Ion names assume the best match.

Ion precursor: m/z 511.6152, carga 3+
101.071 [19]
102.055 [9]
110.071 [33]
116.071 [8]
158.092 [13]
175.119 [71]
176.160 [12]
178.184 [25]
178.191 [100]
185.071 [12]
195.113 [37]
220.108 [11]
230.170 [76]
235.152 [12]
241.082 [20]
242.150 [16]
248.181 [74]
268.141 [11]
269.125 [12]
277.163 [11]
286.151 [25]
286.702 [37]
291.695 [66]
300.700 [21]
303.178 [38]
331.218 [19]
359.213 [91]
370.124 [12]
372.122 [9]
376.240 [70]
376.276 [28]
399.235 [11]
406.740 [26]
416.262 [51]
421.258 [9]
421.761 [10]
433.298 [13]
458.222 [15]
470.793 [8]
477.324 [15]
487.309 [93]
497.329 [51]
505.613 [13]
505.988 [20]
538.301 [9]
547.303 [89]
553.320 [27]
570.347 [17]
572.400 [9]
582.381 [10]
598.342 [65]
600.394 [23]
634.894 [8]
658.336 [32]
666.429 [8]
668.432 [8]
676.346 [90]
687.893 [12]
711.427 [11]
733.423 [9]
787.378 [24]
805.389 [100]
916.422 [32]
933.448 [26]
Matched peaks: 805.389 y6+ | 487.309 b2+ | 676.346 y5+ | 547.303 y4+ | 230.170 whole tag | 175.119 y1+ | 291.695 b3-H2O++ | 416.262 y3+ | 303.178 y2+ | 916.422 y7-NH3+ | 658.336 y5-H2O+ | 933.448 y7+ | 286.151 y2-NH3+ | 787.378 y6-H2O+ | 600.394 b3+ | 300.700 b3++ | 101.071 imm Q | 242.150 int LQ | 458.222 y7-H2O++ | 158.092 y1-NH3+ | 505.613 parent-H2O+++ | 235.152 b2-H2O++ | 711.427 b4-NH3+ | 399.235 y3-NH3+ | 582.381 b3-H2O+ | 102.055 a1+ | 572.400 a3+
First choice: EK[TMT6plex]LQEEMLQR [very high, 99%]
PTMs: a TMT 6/10/11-plex tag on K2 | Formula: C62[13C]4H114N17[15N]O21S | Monoisotopic mass: 1531.8231 Da | Precursor mass error: +0.4 ppm | Intensity explained: 51% | Protein's organism: Homo sapiens | Observed mass: 1531.824 Da | Order not shown by the fragments: E1-K2

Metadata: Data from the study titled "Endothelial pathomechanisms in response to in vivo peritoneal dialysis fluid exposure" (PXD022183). Sample species: Homo sapiens. Enzyme used for proteolysis: trypsin. Fragment spectra were generated by HCD and measured on Q Exactive.